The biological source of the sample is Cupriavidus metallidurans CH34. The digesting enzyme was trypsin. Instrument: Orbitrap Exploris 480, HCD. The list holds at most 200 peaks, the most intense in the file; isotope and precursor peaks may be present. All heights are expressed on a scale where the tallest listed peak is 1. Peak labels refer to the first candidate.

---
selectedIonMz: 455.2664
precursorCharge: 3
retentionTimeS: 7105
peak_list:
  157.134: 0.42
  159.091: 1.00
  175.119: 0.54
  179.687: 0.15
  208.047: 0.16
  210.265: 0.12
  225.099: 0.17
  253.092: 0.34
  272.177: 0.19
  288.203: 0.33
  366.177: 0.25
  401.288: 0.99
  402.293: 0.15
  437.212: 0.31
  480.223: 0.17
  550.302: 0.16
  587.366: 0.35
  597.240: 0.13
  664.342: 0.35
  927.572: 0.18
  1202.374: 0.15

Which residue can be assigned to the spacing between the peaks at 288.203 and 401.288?
Measured gap 113.085 versus residue mass 113.084: a match to leucine or isoleucine (L/I).

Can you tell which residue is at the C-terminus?
It is arginine (R).

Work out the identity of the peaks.
y1 +R	175.119
y2 +L	288.203
y3 +L	401.288
y4 +W	587.366
y7 +INL	927.572
b4	437.212
b5 +I	550.302
b6 +N	664.342
a2	157.134
internal DH-CO	225.099
internal DH	253.092
internal LDH	366.177
internal DHIN	480.223
immonium W	159.091
y3 isotope	402.293

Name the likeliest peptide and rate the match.
ALDHINLWLLR
Chance of being right: 99%